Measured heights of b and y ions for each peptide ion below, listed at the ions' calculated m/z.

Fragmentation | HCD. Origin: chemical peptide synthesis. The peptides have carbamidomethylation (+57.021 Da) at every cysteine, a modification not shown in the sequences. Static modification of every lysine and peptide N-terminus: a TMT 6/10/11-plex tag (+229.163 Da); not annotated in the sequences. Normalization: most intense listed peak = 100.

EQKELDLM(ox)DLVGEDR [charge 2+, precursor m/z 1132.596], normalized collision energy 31
688.36 : 100 [y6],
1201.68 : 100 [b6],
175.12 : 70 [y1],
1063.51 : 40 [y9],
290.15 : 30 [y2],
476.21 : 20 [y4],
973.57 : 20 [b4],
1576.83 : 20 [b9],
359.21 : 10 [b1],
844.53 : 10 [b3],
953.49 : 10 [y14++],
1045.54 : 10 [b14++],
1086.66 : 10 [b5]

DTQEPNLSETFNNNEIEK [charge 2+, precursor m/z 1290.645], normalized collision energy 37
703.35 : 100 [b4],
376.28 : 57 [y1],
574.30 : 56 [b3],
345.20 : 41 [b1],
505.32 : 40 [y2],
446.24 : 27 [b2],
618.40 : 27 [y3],
914.44 : 21 [b6],
861.49 : 12 [y5],
747.45 : 11 [y4],
1027.53 : 11 [b7],
975.53 : 10 [y6],
1089.57 : 10 [y7],
1236.64 : 6 [y8],
1243.60 : 6 [b9],
800.40 : 5 [b5],
1114.56 : 5 [b8],
1337.69 : 5 [y9],
1344.65 : 3 [b10],
1466.73 : 3 [y10],
1553.76 : 3 [y11],
1491.72 : 1 [b11]

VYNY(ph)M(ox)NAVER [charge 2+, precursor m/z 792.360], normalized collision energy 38
175.12 : 100 [y1],
329.24 : 96 [b1],
492.30 : 27 [b2],
606.34 : 27 [b3],
304.16 : 25 [y2],
849.37 : 15 [b4],
474.27 : 13 [y4],
403.23 : 12 [y3],
588.31 : 11 [y5],
1255.48 : 3 [y9],
996.41 : 2 [b5],
1092.42 : 2 [y8],
1110.45 : 2 [b6],
1181.49 : 2 [b7],
1409.60 : 2 [b9],
1280.56 : 1 [b8]

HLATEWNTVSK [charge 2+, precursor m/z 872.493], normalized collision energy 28
367.23 : 100 [b1],
480.31 : 93 [b2],
1264.67 : 83 [y9],
463.31 : 64 [y2],
551.35 : 64 [b3],
1377.76 : 54 [y10],
963.55 : 51 [y6],
1193.64 : 51 [y8],
781.44 : 49 [b5],
376.28 : 42 [y1],
777.47 : 33 [y5],
652.40 : 28 [b4],
562.38 : 24 [y3],
1092.59 : 24 [y7],
663.42 : 19 [y4],
1281.68 : 17 [b9],
967.52 : 15 [b6],
1182.61 : 13 [b8],
1081.56 : 12 [b7]

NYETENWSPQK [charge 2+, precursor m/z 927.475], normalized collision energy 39
601.39 : 100 [y3],
376.28 : 57 [y1],
344.21 : 43 [b1],
636.32 : 36 [b3],
688.42 : 34 [y4],
980.45 : 33 [b6],
507.28 : 21 [b2],
866.41 : 20 [b5],
737.37 : 13 [b4],
504.33 : 9 [y2],
874.50 : 9 [y5],
1166.53 : 9 [b7],
1253.56 : 7 [b8],
988.54 : 5 [y6]

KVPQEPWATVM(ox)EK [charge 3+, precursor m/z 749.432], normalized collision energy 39
520.83 : 100 [b5++],
569.36 : 78 [b6++],
587.43 : 76 [b1],
456.31 : 68 [b4++],
376.28 : 54 [y1],
343.75 : 48 [b2++],
686.50 : 45 [b2],
505.32 : 39 [y2],
662.39 : 30 [b7++],
294.22 : 28 [b1++],
697.91 : 23 [b8++],
1040.65 : 19 [b5],
652.35 : 16 [y3],
911.61 : 11 [b4],
748.44 : 8 [b9++],
852.47 : 8 [y5],
392.28 : 7 [b3++],
923.51 : 6 [y6],
751.42 : 5 [y4],
326.68 : 3 [y3++],
1206.64 : 2 [y8],
555.30 : 1 [y7++],
797.97 : 1 [b10++]

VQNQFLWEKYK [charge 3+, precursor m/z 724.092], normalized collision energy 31
921.52 : 100 [y10++],
606.36 : 65 [y5++],
448.80 : 64 [y3++],
329.24 : 63 [b1],
816.47 : 54 [b9++],
959.55 : 53 [b6],
539.34 : 50 [y2],
376.28 : 49 [y1],
699.40 : 49 [b4],
846.47 : 45 [b5],
857.49 : 43 [y9++],
1211.72 : 37 [y5],
1025.64 : 32 [y4],
898.00 : 28 [b10++],
1274.67 : 27 [b8],
736.44 : 26 [y7++],
662.91 : 25 [y6++],
896.60 : 25 [y3],
457.30 : 23 [b2],
513.32 : 21 [y4++],
800.47 : 19 [y8++],
571.34 : 16 [b3],
1145.63 : 16 [b7],
1324.80 : 14 [y6],
1471.87 : 5 [y7]

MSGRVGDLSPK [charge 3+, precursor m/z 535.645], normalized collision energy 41
466.74 : 100 [b7++],
473.33 : 96 [y2],
376.28 : 37 [y1],
560.36 : 25 [y3],
673.44 : 24 [y4],
361.21 : 15 [b1],
237.17 : 14 [y2++],
331.19 : 14 [b4++],
932.48 : 12 [b7],
448.24 : 9 [b2],
505.26 : 9 [b3],
566.80 : 8 [b9++],
845.49 : 8 [y6],
622.86 : 7 [y10++],
523.29 : 6 [b8++],
944.56 : 4 [y7],
1132.60 : 4 [b9],
409.23 : 3 [b6++],
615.33 : 3 [b10++],
788.47 : 3 [y5],
579.35 : 2 [y9++],
661.37 : 2 [b4],
817.46 : 2 [b6],
1045.57 : 2 [b8],
380.72 : 1 [b5++]

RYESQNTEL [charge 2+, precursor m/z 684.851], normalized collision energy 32
619.30 : 100 [b8++],
554.78 : 36 [b7++],
504.26 : 24 [b6++],
1007.51 : 9 [b6],
678.38 : 7 [b3],
447.24 : 6 [b5++],
893.47 : 5 [b5],
386.27 : 4 [b1],
1108.56 : 4 [b7],
132.10 : 3 [y1],
362.19 : 2 [y3],
383.21 : 2 [b4++],
476.24 : 2 [y4],
765.41 : 2 [b4],
1237.60 : 2 [b8],
261.14 : 1 [y2],
549.33 : 1 [b2]

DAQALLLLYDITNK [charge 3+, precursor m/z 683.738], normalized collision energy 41
728.41 : 100 [b5],
615.33 : 80 [b4],
841.50 : 69 [b6],
591.37 : 51 [y3],
490.32 : 31 [y2],
544.29 : 23 [b3],
376.28 : 22 [y1],
954.58 : 21 [b7],
819.48 : 18 [y5],
704.45 : 17 [y4],
982.54 : 12 [y6],
416.23 : 4 [b2],
345.20 : 3 [b1],
1095.62 : 3 [y7],
1067.67 : 2 [b8]